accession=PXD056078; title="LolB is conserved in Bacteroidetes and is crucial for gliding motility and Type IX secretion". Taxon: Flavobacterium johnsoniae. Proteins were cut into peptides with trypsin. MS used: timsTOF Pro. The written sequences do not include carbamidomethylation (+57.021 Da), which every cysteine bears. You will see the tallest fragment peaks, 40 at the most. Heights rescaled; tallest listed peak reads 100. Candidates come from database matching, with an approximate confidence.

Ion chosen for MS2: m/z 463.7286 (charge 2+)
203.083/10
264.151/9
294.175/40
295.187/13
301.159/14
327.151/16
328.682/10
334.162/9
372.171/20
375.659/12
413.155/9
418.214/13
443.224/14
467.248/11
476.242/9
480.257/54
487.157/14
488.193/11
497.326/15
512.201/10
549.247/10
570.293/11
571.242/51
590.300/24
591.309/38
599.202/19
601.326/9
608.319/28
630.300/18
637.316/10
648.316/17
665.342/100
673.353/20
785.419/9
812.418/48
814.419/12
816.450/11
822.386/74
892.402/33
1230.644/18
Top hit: NFGQWFK
Conf.: 0.99
PTMs: none
Theoretical neutral mass: 925.4446 Da
Error: -2.1 ppm
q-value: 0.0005
Protein match: Glycosyl transferase family 2 (SAMN05444388_105261, A0A1M5P8C9)
Protein positions: 277-283
Residues the ladder does not order: W5-K7
Interpreted peaks: {"480.26": "y3 +WFK", "608.32": "y4 +Q", "665.34": "y5 +G", "812.42": "y6 +F", "648.32": "y5-NH3"}